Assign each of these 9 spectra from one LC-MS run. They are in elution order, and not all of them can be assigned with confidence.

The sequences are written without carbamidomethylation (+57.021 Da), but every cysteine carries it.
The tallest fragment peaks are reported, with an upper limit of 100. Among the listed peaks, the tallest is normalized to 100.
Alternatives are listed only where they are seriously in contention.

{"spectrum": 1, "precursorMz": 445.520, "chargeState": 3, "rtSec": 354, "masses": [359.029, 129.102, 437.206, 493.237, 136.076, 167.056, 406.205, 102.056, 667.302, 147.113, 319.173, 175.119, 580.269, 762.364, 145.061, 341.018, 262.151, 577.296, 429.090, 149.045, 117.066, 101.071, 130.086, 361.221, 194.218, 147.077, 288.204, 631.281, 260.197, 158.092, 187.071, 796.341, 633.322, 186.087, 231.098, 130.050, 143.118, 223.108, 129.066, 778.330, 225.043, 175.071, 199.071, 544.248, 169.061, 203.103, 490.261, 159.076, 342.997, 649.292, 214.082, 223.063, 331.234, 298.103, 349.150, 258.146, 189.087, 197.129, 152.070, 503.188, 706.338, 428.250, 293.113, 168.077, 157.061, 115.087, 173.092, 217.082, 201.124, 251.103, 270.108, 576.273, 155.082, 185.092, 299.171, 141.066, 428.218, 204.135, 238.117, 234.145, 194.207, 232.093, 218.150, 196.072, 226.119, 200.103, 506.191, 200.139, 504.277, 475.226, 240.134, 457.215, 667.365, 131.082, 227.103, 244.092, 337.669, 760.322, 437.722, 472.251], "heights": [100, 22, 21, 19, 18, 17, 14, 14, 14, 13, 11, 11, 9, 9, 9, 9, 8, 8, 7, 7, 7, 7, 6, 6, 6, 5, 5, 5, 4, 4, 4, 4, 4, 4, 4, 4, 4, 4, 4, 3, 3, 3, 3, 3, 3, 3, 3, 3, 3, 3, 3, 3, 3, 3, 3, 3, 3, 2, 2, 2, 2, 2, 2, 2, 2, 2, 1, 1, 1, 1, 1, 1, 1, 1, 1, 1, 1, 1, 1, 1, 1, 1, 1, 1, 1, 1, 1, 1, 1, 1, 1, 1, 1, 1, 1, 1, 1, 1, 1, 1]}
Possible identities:
1. GSSGSYQ[Deamidated]SSSSGSR [high, 99%]
Calculated mass: 1333.5382 Da
Species: Homo sapiens
Peaks accounted for:
- 117.07: a2
- 136.08: imm Y
- 145.06: b2
- 158.09: y1-NH3
- 175.12: y1
- 214.08: b3-H2O
- 232.09: b3
- 238.12: y5-H2O^2
- 262.15: y2
- 319.17: y3
- 406.21: y4
- 475.23: y5-H2O
- 493.24: y5
- 580.27: y6
- 649.29: y7-H2O
- 667.30: y7
- 778.33: y8-H2O
- 796.34: y8

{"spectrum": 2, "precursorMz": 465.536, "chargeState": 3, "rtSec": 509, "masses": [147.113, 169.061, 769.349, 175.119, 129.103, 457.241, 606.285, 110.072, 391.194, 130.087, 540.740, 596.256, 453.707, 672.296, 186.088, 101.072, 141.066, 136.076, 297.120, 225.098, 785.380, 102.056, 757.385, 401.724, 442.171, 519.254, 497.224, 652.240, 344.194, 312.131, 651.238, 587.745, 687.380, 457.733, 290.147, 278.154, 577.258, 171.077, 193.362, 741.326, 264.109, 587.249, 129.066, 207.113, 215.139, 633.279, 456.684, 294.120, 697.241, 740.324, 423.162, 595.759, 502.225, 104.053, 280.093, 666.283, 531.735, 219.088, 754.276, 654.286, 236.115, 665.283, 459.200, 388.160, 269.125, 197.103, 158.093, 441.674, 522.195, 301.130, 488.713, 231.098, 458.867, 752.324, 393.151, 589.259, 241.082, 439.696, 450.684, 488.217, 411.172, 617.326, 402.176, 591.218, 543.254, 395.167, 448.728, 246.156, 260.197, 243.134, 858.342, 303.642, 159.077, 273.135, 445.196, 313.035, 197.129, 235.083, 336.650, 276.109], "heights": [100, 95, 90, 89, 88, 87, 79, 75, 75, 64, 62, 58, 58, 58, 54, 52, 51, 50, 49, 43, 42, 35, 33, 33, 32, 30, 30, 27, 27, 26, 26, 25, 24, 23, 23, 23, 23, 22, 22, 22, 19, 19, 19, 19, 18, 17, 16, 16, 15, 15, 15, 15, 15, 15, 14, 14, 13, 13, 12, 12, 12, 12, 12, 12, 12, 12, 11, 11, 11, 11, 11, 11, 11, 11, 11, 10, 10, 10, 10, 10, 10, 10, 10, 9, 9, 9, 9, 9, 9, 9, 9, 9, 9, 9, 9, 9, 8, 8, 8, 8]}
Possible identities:
1. Q[Deamidated]GQSSHYSQTDR [fairly high, 90%]
2. QGQ[Deamidated]SSHYSQTDR [very low, 10%]
These differ only in where the modification sits.
Calculated mass: 1393.5858 Da
Species: Homo sapiens
Peaks accounted for, taking the likeliest candidate:
- 101.07: imm Q
- 102.06: a1
- 110.07: imm H
- 136.08: imm Y
- 158.09: y1-NH3
- 159.08: a2
- 169.06: b2-H2O
- 175.12: y1
- 186.09: internal GQ
- 197.10: internal SH-CO
- 225.10: internal SH
- 273.14: internal HY-CO
- 290.15: y2
- 294.12: internal SSH-H2O
- 297.12: b3-H2O
- 301.13: internal HY
- 312.13: internal SSH
- 388.16: internal SHY
- 391.19: y3
- 445.20: y7-NH3^2
- 453.71: y7^2
- 488.22: y8-H2O^2
- 488.71: y8-NH3^2
- 497.22: y8^2
- 502.23: y4-NH3
- 519.25: y4
- 531.74: y9-H2O^2
- 540.74: y9^2
- 589.26: y5-NH3
- 595.76: y10-H2O^2
- 596.26: y10-NH3^2
- 606.29: y5
- 633.28: y11^2
- 752.32: y6-NH3
- 769.35: y6
- 858.34: b8-H2O

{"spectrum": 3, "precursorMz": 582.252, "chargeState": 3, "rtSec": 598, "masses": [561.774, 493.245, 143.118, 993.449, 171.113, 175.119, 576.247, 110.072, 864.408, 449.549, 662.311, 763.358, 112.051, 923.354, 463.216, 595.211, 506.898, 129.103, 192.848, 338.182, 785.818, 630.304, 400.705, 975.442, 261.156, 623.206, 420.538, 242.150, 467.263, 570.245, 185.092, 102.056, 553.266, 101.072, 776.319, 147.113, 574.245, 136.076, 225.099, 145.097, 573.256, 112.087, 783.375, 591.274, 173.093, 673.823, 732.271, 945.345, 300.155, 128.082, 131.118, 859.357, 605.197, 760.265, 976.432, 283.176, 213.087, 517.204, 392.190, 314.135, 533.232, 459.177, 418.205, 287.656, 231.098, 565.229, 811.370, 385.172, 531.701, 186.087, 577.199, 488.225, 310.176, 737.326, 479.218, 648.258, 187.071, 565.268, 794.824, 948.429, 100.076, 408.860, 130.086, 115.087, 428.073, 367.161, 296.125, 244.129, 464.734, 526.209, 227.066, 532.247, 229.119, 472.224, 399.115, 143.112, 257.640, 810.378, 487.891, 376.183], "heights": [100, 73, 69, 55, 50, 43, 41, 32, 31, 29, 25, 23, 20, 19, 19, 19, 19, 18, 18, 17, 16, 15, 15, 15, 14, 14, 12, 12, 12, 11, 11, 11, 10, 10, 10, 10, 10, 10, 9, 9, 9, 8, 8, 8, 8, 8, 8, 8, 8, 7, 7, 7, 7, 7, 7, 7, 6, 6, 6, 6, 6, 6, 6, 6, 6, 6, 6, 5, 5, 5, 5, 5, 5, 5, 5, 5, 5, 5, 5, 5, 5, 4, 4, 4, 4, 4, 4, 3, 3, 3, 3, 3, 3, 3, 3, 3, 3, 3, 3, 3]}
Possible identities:
1. [Gln->pyro-Glu]-QDGDSHHGQPERQDR [high, 99%]
Calculated mass: 1743.7309 Da
Species: Homo sapiens
Peaks accounted for:
- 101.07: imm Q
- 102.06: imm E
- 110.07: imm H
- 112.09: imm R-NH3
- 175.12: y1
- 227.07: b2
- 287.66: y4^2
- 392.19: y6-NH3^2
- 399.12: b4
- 400.71: y6^2
- 418.21: y3
- 464.73: y7^2
- 487.89: y12^3
- 493.25: y8^2
- 506.90: y13^3
- 553.27: y9-NH3^2
- 561.77: y9^2
- 576.25: precursor-H2O^3
- 595.21: a6
- 605.20: b6-H2O
- 623.21: b6
- 630.30: y10^2
- 673.82: y11^2
- 732.27: a7
- 760.27: b7
- 783.38: y6-NH3
- 785.82: b14^2
- 945.35: b9
Apparently also in the isolation window: AVETTAQSDNK/2 at m/z 582.28, with y1 147.11, b2 171.11, y2 261.16, b3 300.16, y3 376.18, y4 463.22, y5 591.27, y6 662.31, y7 763.36, y8 864.41, y9 993.45

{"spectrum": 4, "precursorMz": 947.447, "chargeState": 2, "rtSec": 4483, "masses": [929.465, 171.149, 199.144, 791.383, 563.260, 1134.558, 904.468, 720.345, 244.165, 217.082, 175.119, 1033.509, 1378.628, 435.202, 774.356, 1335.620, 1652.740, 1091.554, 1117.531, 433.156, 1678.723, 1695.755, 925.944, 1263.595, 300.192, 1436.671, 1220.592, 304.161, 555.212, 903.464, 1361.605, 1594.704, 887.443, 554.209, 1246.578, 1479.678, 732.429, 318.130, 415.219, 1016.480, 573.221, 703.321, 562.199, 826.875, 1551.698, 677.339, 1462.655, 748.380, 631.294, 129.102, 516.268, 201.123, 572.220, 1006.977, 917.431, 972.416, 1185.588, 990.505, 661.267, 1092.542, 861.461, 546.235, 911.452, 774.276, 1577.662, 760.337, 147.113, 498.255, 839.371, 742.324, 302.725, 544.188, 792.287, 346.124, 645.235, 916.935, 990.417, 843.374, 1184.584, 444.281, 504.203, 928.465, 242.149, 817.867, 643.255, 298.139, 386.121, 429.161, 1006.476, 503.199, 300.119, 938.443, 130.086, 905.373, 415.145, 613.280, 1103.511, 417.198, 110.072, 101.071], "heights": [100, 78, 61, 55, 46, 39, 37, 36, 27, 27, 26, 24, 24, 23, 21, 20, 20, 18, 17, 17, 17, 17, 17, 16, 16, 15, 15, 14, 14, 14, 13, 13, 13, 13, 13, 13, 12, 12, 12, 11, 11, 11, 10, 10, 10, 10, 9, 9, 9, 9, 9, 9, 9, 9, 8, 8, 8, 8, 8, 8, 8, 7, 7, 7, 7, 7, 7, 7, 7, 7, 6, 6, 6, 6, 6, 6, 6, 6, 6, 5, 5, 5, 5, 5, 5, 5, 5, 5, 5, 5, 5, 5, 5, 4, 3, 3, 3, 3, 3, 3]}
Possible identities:
1. VVTDTDETELAR[Deamidated]QMER [high, 98%]
Calculated mass: 1892.8786 Da
Species: Homo sapiens
Peaks accounted for:
- 101.07: imm Q
- 171.15: a2
- 175.12: y1
- 199.14: b2
- 201.12: internal VT
- 217.08: internal TD
- 300.12: internal TDT-H2O
- 300.19: b3
- 304.16: y2
- 318.13: internal TDT
- 346.12: internal TDE
- 415.22: b4
- 417.20: internal VTDT
- 433.16: internal TDTD
- 435.20: y3
- 498.26: b5-H2O
- 516.27: b5
- 546.24: y4-NH3
- 563.26: y4
- 613.28: b6-H2O
- 631.29: b6
- 703.32: y5-NH3
- 720.35: y5
- 742.32: b7-H2O
- 760.34: b7
- 774.36: y6-NH3
- 791.38: y6
- 839.37: y14-H2O^2
- 843.37: b8-H2O
- 887.44: y7-NH3
- 904.47: y7
- 938.44: precursor-H2O^2
- 972.42: b9-H2O
- 990.42: b9
- 1016.48: y8-NH3
- 1033.51: y8
- 1103.51: b10
- 1117.53: y9-NH3
- 1134.56: y9
- 1246.58: y10-NH3
- 1263.60: y10
- 1361.61: y11-NH3
- 1378.63: y11
- 1462.66: y12-NH3
- 1479.68: y12
- 1577.66: y13-NH3
- 1594.70: y13
- 1678.72: y14-NH3
- 1695.76: y14

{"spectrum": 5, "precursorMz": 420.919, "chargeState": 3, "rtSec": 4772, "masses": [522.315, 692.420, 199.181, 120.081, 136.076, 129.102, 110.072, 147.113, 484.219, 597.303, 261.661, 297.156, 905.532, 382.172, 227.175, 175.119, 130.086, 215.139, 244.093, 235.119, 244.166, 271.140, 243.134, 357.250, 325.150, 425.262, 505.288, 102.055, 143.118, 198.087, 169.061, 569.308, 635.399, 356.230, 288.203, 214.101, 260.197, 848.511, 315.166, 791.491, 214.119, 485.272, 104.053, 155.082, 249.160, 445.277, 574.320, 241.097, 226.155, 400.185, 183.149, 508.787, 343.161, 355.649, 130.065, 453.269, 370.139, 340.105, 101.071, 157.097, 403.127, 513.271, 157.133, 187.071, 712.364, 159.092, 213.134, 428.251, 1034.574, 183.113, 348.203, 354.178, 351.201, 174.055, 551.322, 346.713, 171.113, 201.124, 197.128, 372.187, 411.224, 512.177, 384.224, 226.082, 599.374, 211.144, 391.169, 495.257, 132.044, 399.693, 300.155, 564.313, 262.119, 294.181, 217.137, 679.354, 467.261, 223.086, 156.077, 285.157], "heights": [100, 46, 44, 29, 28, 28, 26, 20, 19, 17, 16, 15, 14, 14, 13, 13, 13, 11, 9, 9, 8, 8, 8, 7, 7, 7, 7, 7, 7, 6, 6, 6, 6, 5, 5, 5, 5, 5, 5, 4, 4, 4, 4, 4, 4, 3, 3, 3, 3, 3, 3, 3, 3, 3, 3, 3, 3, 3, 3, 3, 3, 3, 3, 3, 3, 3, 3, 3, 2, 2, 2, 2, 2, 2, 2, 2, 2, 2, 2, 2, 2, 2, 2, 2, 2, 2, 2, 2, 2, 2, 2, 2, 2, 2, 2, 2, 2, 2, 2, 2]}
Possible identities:
1. ILQ[Deamidated]GGVGIPHIR [high, 99%]
Calculated mass: 1259.7350 Da
Species: Homo sapiens
Peaks accounted for:
- 110.07: imm H
- 129.10: internal GV-CO
- 143.12: internal GI-CO
- 157.10: internal GV
- 171.11: internal GI
- 175.12: y1
- 183.15: internal IP-CO
- 187.07: internal Q[Deamidated]G
- 199.18: a2
- 211.14: internal IP
- 213.13: y3^2
- 214.12: internal GGV
- 215.14: internal LQ[Deamidated]-CO
- 227.18: b2
- 235.12: internal PH
- 243.13: internal LQ[Deamidated]
- 244.09: internal Q[Deamidated]GG
- 261.66: y4^2
- 271.14: internal GGVG
- 288.20: y2
- 300.16: internal LQ[Deamidated]G
- 343.16: internal Q[Deamidated]GGV
- 346.71: y6^2
- 348.20: internal IPH
- 425.26: y3
- 453.27: y9^2
- 505.29: y4-NH3
- 522.32: y4
- 551.32: b6-H2O
- 635.40: y5
- 692.42: y6
- 791.49: y7
- 848.51: y8
- 905.53: y9
- 1034.57: y10

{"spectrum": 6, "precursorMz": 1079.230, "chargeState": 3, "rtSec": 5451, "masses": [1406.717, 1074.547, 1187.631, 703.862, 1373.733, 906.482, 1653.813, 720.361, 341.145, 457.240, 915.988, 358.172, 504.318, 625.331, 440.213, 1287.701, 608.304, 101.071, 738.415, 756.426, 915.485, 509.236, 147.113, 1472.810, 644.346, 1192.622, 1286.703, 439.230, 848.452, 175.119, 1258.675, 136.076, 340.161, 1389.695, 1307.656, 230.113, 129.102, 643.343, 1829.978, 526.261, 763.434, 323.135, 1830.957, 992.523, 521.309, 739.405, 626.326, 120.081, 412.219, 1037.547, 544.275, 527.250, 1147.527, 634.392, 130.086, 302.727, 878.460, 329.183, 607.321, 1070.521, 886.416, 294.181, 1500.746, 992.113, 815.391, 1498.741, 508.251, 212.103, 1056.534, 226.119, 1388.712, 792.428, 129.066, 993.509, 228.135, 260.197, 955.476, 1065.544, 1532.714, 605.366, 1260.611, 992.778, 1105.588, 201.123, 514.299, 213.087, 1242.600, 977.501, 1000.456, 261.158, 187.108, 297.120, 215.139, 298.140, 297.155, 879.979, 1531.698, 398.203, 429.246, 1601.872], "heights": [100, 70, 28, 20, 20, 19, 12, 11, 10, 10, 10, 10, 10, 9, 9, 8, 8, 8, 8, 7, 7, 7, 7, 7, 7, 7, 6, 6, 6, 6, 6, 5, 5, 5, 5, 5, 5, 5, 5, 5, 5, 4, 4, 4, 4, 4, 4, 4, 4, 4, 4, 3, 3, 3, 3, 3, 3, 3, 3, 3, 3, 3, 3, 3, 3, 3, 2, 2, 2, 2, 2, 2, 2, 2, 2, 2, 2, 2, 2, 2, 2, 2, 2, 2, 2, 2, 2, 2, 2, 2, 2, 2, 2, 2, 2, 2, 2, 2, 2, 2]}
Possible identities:
1. [Acetyl]-KDVDAAYLNKVELEAKVDSLNDEINFLK [medium, 70%]
2. KDVDAAYLNK[Acetyl]VELEAKVDSLNDEINFLK [very low, 5%]
3. K[Acetyl]DVDAAYLNKVELEAKVDSLNDEINFLK [very low, 5%]
4. KDVDAAYLNKVELEAK[Acetyl]VDSLNDEINFLK [very low, 5%]
These differ only in where the modification sits.
Species: Homo sapiens
Peaks accounted for, taking the likeliest candidate:
- 120.08: imm F
- 129.10: y1-H2O
- 130.09: y1-NH3
- 136.08: imm Y
- 147.11: y1
- 260.20: y2
- 261.16: y4^2
- 329.18: internal EAK
- 521.31: y4
- 634.39: y5
- 703.86: y12^2
- 763.43: y6
- 878.46: y7
- 906.48: b16-H2O^2
- 915.49: b16^2
- 915.99: b16^2 M+1
- 1105.59: y9
- 1192.62: y10
- 1307.66: y11
- 1388.71: b12
- 1389.70: y12-NH3
- 1406.72: y12
- 1829.98: b16
- 1830.96: y16-NH3

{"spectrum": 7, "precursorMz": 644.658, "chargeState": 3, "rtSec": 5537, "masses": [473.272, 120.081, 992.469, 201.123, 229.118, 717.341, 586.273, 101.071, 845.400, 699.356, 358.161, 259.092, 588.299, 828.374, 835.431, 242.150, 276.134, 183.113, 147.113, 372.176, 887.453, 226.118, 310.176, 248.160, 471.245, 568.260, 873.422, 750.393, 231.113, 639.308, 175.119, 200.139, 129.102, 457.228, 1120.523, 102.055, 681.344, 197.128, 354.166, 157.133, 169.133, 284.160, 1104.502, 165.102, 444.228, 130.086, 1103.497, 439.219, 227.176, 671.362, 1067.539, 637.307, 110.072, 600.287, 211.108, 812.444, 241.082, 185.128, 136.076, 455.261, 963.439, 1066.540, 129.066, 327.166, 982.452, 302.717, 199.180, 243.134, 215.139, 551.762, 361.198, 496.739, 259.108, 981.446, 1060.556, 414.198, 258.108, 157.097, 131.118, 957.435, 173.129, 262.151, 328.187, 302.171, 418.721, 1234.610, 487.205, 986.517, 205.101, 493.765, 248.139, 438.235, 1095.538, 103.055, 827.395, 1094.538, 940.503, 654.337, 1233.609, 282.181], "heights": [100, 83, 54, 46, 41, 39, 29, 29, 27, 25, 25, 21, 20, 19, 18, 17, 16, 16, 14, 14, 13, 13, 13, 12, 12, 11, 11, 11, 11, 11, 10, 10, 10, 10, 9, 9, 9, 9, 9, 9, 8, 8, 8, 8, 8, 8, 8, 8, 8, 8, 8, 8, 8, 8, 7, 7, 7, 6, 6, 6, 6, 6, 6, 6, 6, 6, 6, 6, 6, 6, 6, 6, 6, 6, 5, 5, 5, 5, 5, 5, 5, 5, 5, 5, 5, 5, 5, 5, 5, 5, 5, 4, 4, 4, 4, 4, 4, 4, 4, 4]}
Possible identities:
1. EVVQ[Deamidated]EILQFQEDPQTK [high, 99%]
Calculated mass: 1930.9524 Da
Species: Homo sapiens
Peaks accounted for:
- 101.07: imm Q
- 102.06: a1
- 120.08: imm F
- 129.10: y1-H2O
- 130.09: y1-NH3
- 147.11: y1
- 199.18: internal IL-CO
- 201.12: a2
- 211.11: b2-H2O
- 215.14: internal EI-CO
- 226.12: internal PQ
- 227.18: internal IL
- 229.12: b2
- 241.08: internal Q[Deamidated]E-H2O
- 242.15: internal LQ
- 243.13: internal EI
- 248.14: internal QF-CO
- 248.16: y2
- 258.11: internal QE
- 259.09: internal Q[Deamidated]E
- 276.13: internal QF
- 310.18: b3-H2O
- 327.17: internal PQT
- 328.19: b3
- 354.17: internal Q[Deamidated]EI-H2O
- 358.16: internal VQ[Deamidated]E
- 372.18: internal Q[Deamidated]EI
- 414.20: y7-H2O^2
- 439.22: b4-H2O
- 455.26: y4-H2O
- 457.23: b4
- 471.25: internal VQ[Deamidated]EI
- 473.27: y4
- 496.74: y8^2
- 551.76: y9-H2O^2
- 568.26: b5-H2O
- 586.27: b5
- 588.30: y5
- 671.36: a6
- 681.34: b6-H2O
- 699.36: b6
- 717.34: y6
- 812.44: b7
- 827.40: y7-H2O
- 828.37: y7-NH3
- 845.40: y7
- 940.50: b8
- 992.47: y8
- 1103.50: y9-NH3
- 1104.50: y9-NH3 M+1
- 1120.52: y9
- 1233.61: y10
- 1234.61: y10 M+1

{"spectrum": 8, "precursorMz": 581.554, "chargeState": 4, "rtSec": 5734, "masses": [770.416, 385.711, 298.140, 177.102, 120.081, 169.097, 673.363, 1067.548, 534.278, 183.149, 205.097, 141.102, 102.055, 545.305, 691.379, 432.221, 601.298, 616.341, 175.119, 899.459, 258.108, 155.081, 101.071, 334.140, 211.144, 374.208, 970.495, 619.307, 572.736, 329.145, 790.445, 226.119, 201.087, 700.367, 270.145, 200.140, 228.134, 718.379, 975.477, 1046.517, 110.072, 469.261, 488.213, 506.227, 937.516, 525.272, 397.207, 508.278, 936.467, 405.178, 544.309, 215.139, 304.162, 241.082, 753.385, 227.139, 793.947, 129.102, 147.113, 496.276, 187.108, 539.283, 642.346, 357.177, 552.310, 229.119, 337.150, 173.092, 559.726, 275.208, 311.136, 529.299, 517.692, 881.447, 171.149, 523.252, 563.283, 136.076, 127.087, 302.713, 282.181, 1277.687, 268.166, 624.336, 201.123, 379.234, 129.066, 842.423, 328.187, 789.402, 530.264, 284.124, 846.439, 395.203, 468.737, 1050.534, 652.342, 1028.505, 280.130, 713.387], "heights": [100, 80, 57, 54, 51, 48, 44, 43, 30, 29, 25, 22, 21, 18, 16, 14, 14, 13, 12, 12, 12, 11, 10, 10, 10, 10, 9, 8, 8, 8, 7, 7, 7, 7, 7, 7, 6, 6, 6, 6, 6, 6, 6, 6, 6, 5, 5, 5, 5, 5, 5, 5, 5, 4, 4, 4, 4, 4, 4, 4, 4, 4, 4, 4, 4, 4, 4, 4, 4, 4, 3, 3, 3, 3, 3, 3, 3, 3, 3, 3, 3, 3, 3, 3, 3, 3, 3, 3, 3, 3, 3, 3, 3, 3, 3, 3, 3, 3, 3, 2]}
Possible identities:
1. GFEATLVQEAPIPAEPGALQER [high, 99%]
Calculated mass: 2322.1856 Da
Species: Homo sapiens
Peaks accounted for:
- 101.07: imm Q
- 102.06: imm E
- 120.08: imm F
- 127.09: internal PG-CO
- 129.07: internal GA
- 141.10: internal AP-CO
- 155.08: internal PG
- 169.10: internal AP
- 173.09: internal AT
- 175.12: y1
- 177.10: a2
- 183.15: internal PI-CO
- 200.14: internal VQ-CO
- 201.09: internal EA
- 205.10: b2
- 211.14: internal PI
- 215.14: internal TL
- 226.12: internal PGA
- 228.13: internal VQ
- 258.11: internal QE
- 280.13: internal EAP-H2O
- 282.18: internal API
- 284.12: internal EPG
- 298.14: internal EAP
- 304.16: y2
- 311.14: internal QEA-H2O
- 329.15: internal QEA
- 334.14: b3
- 357.18: internal VQE
- 379.23: internal APIP
- 385.71: y7^2
- 405.18: b4
- 432.22: y3
- 488.21: b5-H2O
- 506.23: b5
- 508.28: internal PIPAE
- 523.25: internal PAEPGA
- 525.27: y10-H2O^2
- 534.28: y10^2
- 545.31: y4
- 601.30: b6-H2O
- 616.34: y5
- 619.31: b6
- 673.36: y6
- 700.37: b7-H2O
- 718.38: b7
- 753.39: y7-NH3
- 770.42: y7
- 846.44: b8
- 881.45: y8-H2O
- 899.46: y8
- 970.50: y9
- 975.48: b9
- 1028.51: b10-H2O
- 1046.52: b10
- 1067.55: y10
- 1277.69: y12

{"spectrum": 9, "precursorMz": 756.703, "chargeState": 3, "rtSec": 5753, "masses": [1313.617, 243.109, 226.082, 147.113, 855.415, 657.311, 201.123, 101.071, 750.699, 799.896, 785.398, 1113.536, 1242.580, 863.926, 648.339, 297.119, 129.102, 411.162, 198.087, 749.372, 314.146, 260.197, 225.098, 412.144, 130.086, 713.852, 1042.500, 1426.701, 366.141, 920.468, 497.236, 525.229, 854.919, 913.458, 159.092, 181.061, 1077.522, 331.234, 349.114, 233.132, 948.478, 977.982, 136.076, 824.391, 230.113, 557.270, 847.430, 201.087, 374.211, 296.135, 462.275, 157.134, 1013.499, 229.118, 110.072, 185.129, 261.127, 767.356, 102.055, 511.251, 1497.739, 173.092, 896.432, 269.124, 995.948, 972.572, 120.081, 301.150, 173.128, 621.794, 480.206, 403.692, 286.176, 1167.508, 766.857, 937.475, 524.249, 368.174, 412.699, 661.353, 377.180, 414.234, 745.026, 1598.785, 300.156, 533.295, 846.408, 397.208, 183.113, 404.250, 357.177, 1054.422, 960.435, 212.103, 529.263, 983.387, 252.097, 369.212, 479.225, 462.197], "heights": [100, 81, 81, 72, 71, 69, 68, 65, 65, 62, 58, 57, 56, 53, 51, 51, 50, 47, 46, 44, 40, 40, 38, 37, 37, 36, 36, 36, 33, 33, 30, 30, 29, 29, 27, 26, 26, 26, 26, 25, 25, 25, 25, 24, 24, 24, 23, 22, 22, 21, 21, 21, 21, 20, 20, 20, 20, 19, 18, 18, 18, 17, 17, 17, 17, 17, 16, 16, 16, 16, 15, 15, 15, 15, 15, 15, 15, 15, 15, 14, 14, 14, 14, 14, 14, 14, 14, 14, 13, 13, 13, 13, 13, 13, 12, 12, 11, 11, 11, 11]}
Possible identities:
1. QNAN[Deamidated]LQTAIAEAEQHGEMALK [high, 99%]
Calculated mass: 2267.0852 Da
Species: Homo sapiens
Peaks accounted for:
- 101.07: a1
- 102.06: imm E
- 110.07: imm H
- 129.10: y1-H2O
- 130.09: y1-NH3
- 147.11: y1
- 157.13: internal AI-CO
- 173.09: internal TA
- 185.13: internal AI
- 201.09: internal AE
- 201.12: internal N[Deamidated]L-CO
- 212.10: internal QT-H2O
- 225.10: b2-H2O
- 226.08: b2-NH3
- 229.12: internal N[Deamidated]L
- 230.11: internal QT
- 243.11: b2
- 260.20: y2
- 286.18: internal TAI
- 296.14: b3-H2O
- 297.12: b3-NH3
- 300.16: internal AN[Deamidated]L
- 301.15: internal QTA
- 314.15: b3
- 331.23: y3
- 357.18: internal N[Deamidated]LQ
- 411.16: b4-H2O
- 412.14: b4-NH3
- 414.23: internal LQTA
- 462.28: y4
- 524.25: b5-H2O
- 525.23: b5-NH3
- 557.27: y10^2
- 621.79: y11^2
- 648.34: y6
- 657.31: y12^2
- 713.85: y13^2
- 749.37: y14^2
- 750.70: precursor-H2O^3
- 785.40: y7
- 799.90: y15^2
- 824.39: b8-H2O
- 854.92: y16-H2O^2
- 855.42: y16-NH3^2
- 863.93: y16^2
- 896.43: y8-NH3
- 913.46: y8
- 920.47: y17^2
- 937.48: b9-H2O
- 960.44: b18-H2O^2
- 977.98: y18^2
- 995.95: b19-H2O^2
- 1013.50: y19^2
- 1042.50: y9
- 1113.54: y10
- 1242.58: y11
- 1313.62: y12
- 1426.70: y13
- 1497.74: y14
- 1598.79: y15

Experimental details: Sample source (organism): Homo sapiens. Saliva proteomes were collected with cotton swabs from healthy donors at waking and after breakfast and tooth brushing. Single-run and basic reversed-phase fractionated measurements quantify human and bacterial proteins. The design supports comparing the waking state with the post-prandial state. Sample details: material: saliva; clinical group: healthy; fraction: 8. The peptides result from digestion with trypsin. Peptide fragmentation: HCD.